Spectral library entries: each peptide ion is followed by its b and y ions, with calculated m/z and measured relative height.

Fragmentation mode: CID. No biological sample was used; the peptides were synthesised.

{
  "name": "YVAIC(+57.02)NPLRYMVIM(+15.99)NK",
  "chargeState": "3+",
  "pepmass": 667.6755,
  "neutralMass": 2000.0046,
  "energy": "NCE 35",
  "mass_to_charge": [263.139,334.176,447.260,521.275,535.778,544.289,607.291,620.344,625.821,640.846,691.341,697.868,740.876,751.384,777.883,797.418,834.425,869.944,870.935,914.447,919.478],
  "RelativeIntensity": [8.0,3.0,1.0,5.0,2.0,3.0,1.0,7.0,5.0,3.0,3.0,3.0,6.0,1.0,19.0,2.0,13.0,100.0,35.0,2.0,2.0],
  "ann": ["b2","b3","b4","y4","y8^2+","b9^2+","b5","y5","b10^2+","y10^2+","b11^2+","y11^2+","b12^2+","y6","y12^2+","b13^2+","y13^2+","y14^2+","b14^2+","y7","y15^2+"]
}

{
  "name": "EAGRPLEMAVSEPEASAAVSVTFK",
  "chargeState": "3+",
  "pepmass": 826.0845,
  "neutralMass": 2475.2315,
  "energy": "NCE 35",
  "mass_to_charge": [294.181,340.703,395.229,414.210,442.718,478.237,490.774,494.297,511.262,527.771,571.287,581.329,603.822,624.346,635.808,668.343,680.398,684.335,711.859,748.856,751.435,753.389,761.393,784.375,796.912,862.432,863.409,884.429,898.928,909.504,926.953,948.462,955.467,980.541,983.496,991.978,1041.512,1054.535,1092.036,1109.584,1138.583,1141.567,1165.570,1206.636,1270.610,1335.679,1422.711],
  "RelativeIntensity": [2.0,2.0,19.0,3.0,3.0,9.0,1.0,11.0,2.0,30.0,12.0,26.0,66.0,3.0,56.0,4.0,22.0,6.0,8.0,14.0,28.0,6.0,7.0,55.0,3.0,2.0,12.0,6.0,15.0,46.0,1.0,36.0,12.0,14.0,4.0,20.0,19.0,25.0,11.0,4.0,1.0,8.0,5.0,100.0,52.0,4.0,7.0],
  "ann": ["y2","y6^2+","y3","b4","b8^2+","b9^2+","y10^2+","y4","b5","b10^2+","b11^2+","y5","y12^2+","b6","b12^2+","y13^2+","y6","b13^2+","y14^2+","b14^2+","y7","b7","y15^2+","b15^2+","y16^2+","y17^2+","b17^2+","b8","b18^2+","y9","y18^2+","b19^2+","b9","y10","y19^2+","b20^2+","b21^2+","b10","b22^2+","y11","y22^2+","b11","b23^2+","y12","b12","y13","y14"]
}

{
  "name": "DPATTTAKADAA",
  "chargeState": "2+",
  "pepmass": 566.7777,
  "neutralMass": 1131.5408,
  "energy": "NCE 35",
  "mass_to_charge": [213.087,276.119,284.124,347.156,385.172,393.703,425.219,460.738,475.251,486.219,509.264,522.254,546.288,587.267,647.336,658.304,748.384,786.399,849.431,857.436,920.468,972.463,1043.500],
  "RelativeIntensity": [4.0,1.0,17.0,4.0,33.0,2.0,2.0,3.0,13.0,26.0,7.0,100.0,32.0,11.0,26.0,17.0,52.0,7.0,35.0,10.0,7.0,21.0,4.0],
  "ann": ["b2","y3","b3","y4","b4","b8^2+","y9^2+","y10^2+","y5","b5","y11^2+","b11^2+","y6","b6","y7","b7","y8","b8","y9","b9","y10","b10","b11"]
}

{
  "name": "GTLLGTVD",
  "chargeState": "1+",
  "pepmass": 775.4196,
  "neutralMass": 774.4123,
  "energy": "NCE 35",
  "mass_to_charge": [385.245,391.182,442.266,504.266,543.314,617.350,642.382],
  "RelativeIntensity": [8.3,5.6,5.6,19.4,19.4,11.1,100.0],
  "ann": ["b4","y4","b5","y5","b6","y6","b7"]
}

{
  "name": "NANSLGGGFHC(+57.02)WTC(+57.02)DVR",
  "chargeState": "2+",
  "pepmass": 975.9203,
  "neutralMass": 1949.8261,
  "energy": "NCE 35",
  "mass_to_charge": [274.187,387.162,389.214,478.223,500.246,549.245,557.268,558.238,567.234,614.289,640.769,650.293,651.278,669.279,671.311,697.790,726.301,781.817,782.843,818.379,826.359,836.372,839.330,883.380,888.865,918.899,955.438,996.403,1115.469,1133.462,1280.530,1301.548,1337.551,1394.573,1402.596,1451.594,1562.626,1564.678,1651.710,1677.653,1765.753,1776.722],
  "RelativeIntensity": [14.7,6.3,4.2,2.1,6.3,17.9,4.2,2.1,5.3,4.2,4.2,33.7,6.3,5.3,2.1,11.6,37.9,3.2,27.4,11.6,49.5,56.8,3.2,52.6,6.3,38.9,57.9,85.3,27.4,82.1,22.1,26.3,28.4,42.1,10.5,100.0,2.1,15.8,8.4,98.9,3.2,14.7],
  "ann": ["y2","b4","y3","b10^2+","b5","y4","b6","b11^2+","y8^2+","b7","y9^2+","y5","b12^2+","y10^2+","b8","y11^2+","y12^2+","b14^2+","y13^2+","b9","y14^2+","y6","b15^2+","y15^2+","b16^2+","y16^2+","b10","y7","b11","y8","y9","b12","y10","y11","b13","y12","b14","y13","y14","b15","y15","b16"]
}

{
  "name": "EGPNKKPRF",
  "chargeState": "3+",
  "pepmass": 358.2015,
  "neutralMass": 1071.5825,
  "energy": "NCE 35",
  "mass_to_charge": [419.240,454.259],
  "RelativeIntensity": [100.0,66.7],
  "ann": ["y3","b8^2+"]
}

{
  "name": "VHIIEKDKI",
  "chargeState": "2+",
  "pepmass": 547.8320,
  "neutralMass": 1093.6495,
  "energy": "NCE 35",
  "mass_to_charge": [237.135,260.197,316.684,350.219,375.224,418.237,429.768,463.303,482.285,498.298,503.319,592.345,632.361,720.440,745.445,835.467,858.529,963.562],
  "RelativeIntensity": [62.0,5.0,1.0,37.0,5.0,3.0,2.0,7.0,100.0,35.0,10.0,7.0,11.0,2.0,36.0,8.0,74.0,4.0],
  "ann": ["b2","y2","y5^2+","b3","y3","b7^2+","y7^2+","b4","b8^2+","y8^2+","y4","b5","y5","b6","y6","b7","y7","b8"]
}